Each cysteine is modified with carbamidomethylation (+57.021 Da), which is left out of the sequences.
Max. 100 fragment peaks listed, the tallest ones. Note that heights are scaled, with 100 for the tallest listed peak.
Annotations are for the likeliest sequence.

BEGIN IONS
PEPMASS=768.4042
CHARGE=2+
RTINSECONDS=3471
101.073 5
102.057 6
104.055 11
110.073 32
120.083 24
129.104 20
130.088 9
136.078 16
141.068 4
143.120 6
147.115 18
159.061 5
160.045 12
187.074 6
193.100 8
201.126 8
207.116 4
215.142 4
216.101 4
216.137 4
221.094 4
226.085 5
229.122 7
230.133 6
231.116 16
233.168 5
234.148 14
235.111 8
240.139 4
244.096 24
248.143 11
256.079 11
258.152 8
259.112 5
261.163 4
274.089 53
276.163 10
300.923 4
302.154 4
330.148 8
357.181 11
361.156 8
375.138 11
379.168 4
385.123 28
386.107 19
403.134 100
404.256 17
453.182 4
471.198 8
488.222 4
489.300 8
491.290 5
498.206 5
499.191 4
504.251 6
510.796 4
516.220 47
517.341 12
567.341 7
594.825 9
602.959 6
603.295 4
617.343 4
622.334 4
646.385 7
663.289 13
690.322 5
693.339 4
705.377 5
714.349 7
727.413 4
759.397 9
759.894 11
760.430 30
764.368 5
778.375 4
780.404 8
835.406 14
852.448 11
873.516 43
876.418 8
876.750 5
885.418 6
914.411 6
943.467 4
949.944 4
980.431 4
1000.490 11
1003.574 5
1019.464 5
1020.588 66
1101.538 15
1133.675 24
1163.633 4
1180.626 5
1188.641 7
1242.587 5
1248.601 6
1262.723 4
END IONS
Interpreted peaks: [(147.115, "y_1"), (404.256, "y_3"), (517.341, "y_4"), (646.385, "y_5"), (760.430, "y_6"), (873.516, "y_7"), (1020.588, "y_8"), (510.796, "y_8^2"), (1133.675, "y_9"), (567.341, "y_9^2"), (1262.723, "y_10"), (160.045, "b_1"), (274.089, "b_2"), (403.134, "b_3"), (516.220, "b_4"), (663.289, "b_5"), (1019.464, "b_8"), (129.104, "y_1-H2O"), (130.088, "y_1-NH3"), (258.152, "y_2-H2O"), (256.079, "b_2-H2O"), (385.123, "b_3-H2O"), (386.107, "b_3-NH3"), (498.206, "b_4-H2O"), (499.191, "b_4-NH3"), (375.138, "a_3"), (488.222, "a_4"), (759.397, "prec-H2O^2"), (759.894, "prec-NH3^2"), (216.101, "int NE-CO"), (226.085, "int NE-H2O"), (233.168, "int LF-CO"), (244.096, "int NE"), (261.163, "int LF"), (357.181, "int NEL"), (504.251, "int NELF"), (102.057, "Imm-E"), (104.055, "Imm-M"), (120.083, "Imm-F")]
Assignment: (fo)-MNELFLNELKEK
Confidence: 80%

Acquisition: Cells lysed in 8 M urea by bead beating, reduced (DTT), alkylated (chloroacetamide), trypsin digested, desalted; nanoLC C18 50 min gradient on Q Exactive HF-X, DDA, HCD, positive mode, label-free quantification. Sample conditions: material: bacterial cells; medium: meat simulation medium; time: exponential growth phase. enzyme=trypsin. Instrument and fragmentation method: Q Exactive HF-X, HCD.